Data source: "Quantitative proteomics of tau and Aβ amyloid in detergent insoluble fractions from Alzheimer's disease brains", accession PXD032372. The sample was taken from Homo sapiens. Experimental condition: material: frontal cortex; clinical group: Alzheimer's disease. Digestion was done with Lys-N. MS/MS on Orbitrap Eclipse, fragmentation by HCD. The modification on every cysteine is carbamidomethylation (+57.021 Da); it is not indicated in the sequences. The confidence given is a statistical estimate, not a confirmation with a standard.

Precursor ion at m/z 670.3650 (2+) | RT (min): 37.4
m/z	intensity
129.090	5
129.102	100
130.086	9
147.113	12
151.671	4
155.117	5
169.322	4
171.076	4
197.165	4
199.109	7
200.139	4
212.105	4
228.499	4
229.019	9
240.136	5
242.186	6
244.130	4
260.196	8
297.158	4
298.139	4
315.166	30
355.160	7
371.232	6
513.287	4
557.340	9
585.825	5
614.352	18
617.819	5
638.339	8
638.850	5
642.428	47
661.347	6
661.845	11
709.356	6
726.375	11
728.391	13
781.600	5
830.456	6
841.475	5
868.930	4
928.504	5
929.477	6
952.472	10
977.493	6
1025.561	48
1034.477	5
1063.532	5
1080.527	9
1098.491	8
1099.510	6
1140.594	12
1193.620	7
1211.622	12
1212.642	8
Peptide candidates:
#1 KADPSLNPEQLK (confident, 99%)
Mods: none
Elemental formula: C58H98N16O20
Monoisotopic mass: 1338.7143 Da
Precursor error: +0.8 ppm
Explained intensity: 65%
Bonds covered: 10 of 11
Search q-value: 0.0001
Protein: Protein kinase C and casein kinase substrate in neurons protein 2 (PACSIN2, Q9UNF0)
Organism: Homo sapiens
Precursor neutral mass: 1338.715 Da
Residues whose order the peaks leave open: P8-E9
Peak assignments:
129.090	5	?
129.102	100	y(1)-H2O
130.086	9	y(1)-NH3
147.113	12	y(1)
151.671	4	?
155.117	5	?
169.322	4	?
171.076	4	?
197.165	4	?
199.109	7	?
200.139	4	b(2)
212.105	4	int(NP)
228.499	4	?
229.019	9	?
240.136	5	?
242.186	6	y(2)-H2O
244.130	4	?
260.196	8	y(2)
297.158	4	b(3)-H2O
298.139	4	b(3)-NH3
315.166	30	b(3)
355.160	7	int(PEQ)
371.232	6	y(3)-NH3
513.287	4	y(9)++
557.340	9	?
585.825	5	?
614.352	18	y(5)
617.819	5	?
638.339	8	?
638.850	5	?
642.428	47	?
661.347	6	?
661.845	11	parent-NH3++
709.356	6	b(7)-NH3
726.375	11	b(7)
728.391	13	y(6)
781.600	5	?
830.456	6	?
841.475	5	y(7)
868.930	4	?
928.504	5	y(8)
929.477	6	?
952.472	10	b(9)
977.493	6	?
1025.561	48	y(9)
1034.477	5	?
1063.532	5	?
1080.527	9	b(10)
1098.491	8	?
1099.510	6	?
1140.594	12	y(10)
1193.620	7	b(11)
1211.622	12	y(11)
1212.642	8	?